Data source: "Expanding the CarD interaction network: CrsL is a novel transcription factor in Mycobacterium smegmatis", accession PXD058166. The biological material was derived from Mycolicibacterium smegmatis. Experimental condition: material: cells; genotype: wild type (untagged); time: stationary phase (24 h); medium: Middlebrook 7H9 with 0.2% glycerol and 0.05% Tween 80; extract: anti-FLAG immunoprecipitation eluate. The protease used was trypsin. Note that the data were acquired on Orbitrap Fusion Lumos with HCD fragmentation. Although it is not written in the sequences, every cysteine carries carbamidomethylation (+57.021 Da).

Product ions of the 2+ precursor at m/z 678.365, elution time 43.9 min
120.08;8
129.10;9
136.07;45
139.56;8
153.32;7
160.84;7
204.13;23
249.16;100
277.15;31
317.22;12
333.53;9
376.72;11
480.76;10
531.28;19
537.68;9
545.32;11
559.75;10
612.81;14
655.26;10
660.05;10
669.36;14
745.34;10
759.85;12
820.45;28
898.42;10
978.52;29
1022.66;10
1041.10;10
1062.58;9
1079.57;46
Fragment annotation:
204.13 → y2
317.22 → y3
545.32 → y5
820.45 → y8
978.52 → y10
1079.57 → y11
277.15 → b2
129.10 → y1-H2O
480.76 → y10-H2O++
531.28 → y11-H2O++
612.81 → y12-H2O++
249.16 → a2
669.36 → parent-H2O++
120.08 → imm F
136.07 → imm Y
ID: LYTGTGAFEVIGK
P(correct): 99%
Could also be: none close
Molecular formula: C63H98N14O19; Calculated mass: 1354.7133 Da; Matched intensity: 74%; From protein: Protein-export membrane protein SecF (secF, I7G111); Order not fixed by the main ion series: L1-Y2, G4-T5, G6-F8, E9-V10, G12-K13